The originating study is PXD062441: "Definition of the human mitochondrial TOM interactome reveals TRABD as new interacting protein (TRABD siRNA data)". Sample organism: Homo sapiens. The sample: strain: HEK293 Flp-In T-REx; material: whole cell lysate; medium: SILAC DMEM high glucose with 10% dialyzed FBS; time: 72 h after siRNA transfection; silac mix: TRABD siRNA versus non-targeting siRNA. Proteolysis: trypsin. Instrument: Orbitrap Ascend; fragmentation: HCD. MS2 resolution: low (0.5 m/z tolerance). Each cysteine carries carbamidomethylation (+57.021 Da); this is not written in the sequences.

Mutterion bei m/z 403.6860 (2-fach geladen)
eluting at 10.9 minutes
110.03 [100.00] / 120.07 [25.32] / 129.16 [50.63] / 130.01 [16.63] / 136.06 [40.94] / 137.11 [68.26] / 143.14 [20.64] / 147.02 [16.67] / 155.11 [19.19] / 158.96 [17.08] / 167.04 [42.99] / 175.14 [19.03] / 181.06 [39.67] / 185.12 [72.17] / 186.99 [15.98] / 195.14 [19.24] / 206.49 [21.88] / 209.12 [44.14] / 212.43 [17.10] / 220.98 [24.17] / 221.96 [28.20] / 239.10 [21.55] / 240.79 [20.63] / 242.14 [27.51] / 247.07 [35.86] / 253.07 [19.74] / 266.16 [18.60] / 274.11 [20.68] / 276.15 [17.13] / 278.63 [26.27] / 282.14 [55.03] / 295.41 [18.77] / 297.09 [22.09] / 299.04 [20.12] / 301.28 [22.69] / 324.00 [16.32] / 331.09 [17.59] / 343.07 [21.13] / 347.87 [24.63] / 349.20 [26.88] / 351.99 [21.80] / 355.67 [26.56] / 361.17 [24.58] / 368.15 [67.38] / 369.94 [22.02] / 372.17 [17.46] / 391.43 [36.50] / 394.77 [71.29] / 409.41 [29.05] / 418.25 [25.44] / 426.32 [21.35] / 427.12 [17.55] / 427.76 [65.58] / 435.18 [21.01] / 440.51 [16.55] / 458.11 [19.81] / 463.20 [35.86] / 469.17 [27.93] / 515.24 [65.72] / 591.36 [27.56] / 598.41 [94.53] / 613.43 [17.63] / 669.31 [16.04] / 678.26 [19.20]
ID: QYGSEGR(+10)
P(correct): 0.99
Mods: a heavy SILAC label on R7
Elemental formula: C26[13C]6H49N7[15N]4O13
Theoretical neutral mass: 805.3594 Da
Precursor error: -2.4 ppm
Intensity explained: 23%
Peak identities:
y1	185.12
precursor-H2O^2+	394.77
y5	515.24
y1-H2O	167.04
Imm-Y	136.06
y2	242.14
b3	349.20
b4-H2O	418.25
b2-H2O	274.11
y4	458.11
y6	678.26
b3-H2O	331.09